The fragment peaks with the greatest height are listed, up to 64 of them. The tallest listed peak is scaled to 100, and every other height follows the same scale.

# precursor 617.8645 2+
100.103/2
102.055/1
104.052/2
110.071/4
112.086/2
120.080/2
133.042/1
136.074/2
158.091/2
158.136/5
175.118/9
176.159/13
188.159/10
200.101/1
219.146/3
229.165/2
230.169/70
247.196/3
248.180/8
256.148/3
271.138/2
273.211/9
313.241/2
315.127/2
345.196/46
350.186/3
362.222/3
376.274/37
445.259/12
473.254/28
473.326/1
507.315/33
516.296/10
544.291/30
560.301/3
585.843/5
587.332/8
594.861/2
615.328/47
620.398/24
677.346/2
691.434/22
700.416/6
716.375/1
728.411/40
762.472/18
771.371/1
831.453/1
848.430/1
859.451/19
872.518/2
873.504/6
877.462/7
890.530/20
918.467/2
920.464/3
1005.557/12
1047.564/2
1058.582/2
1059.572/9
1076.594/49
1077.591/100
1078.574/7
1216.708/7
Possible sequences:
- [TMT6plex]-DQAALMK[TMT6plex] (prob. 0.99)
Mods: a TMT 6/10/11-plex tag on the N-terminus and a TMT 6/10/11-plex tag on K7
Precursor error: -1.0 ppm
Explained intensity: 61%
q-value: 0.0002
Protein match: CAP N-terminal domain-containing protein (NEMVEDRAFT_v1g241879, A7S004)
Position in protein: 100-106
Species: Nematostella vectensis
Neutral mass: 1233.714 Da
Order not shown by the fragments: none
Fragment annotation: immonium M 104.05; int(QA) 200.10; intact tag 230.17; int(QAA) 271.14; b1 345.20; y1 376.27; a2 445.26; b2 473.25; y2 507.32; a3 516.30; b3 544.29; a4 587.33; b4 615.33; y3 620.40; y4 691.43; a5 700.42; b5 728.41; y5 762.47; a6 831.45; b6 859.45; y6-NH3 873.50; y6 890.53

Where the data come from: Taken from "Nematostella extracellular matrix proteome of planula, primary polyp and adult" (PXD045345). Sample organism: Nematostella vectensis. Recorded for this sample: material: decellularized mesoglea (extracellular matrix). Enzyme used for proteolysis: trypsin. Spectra from Q Exactive.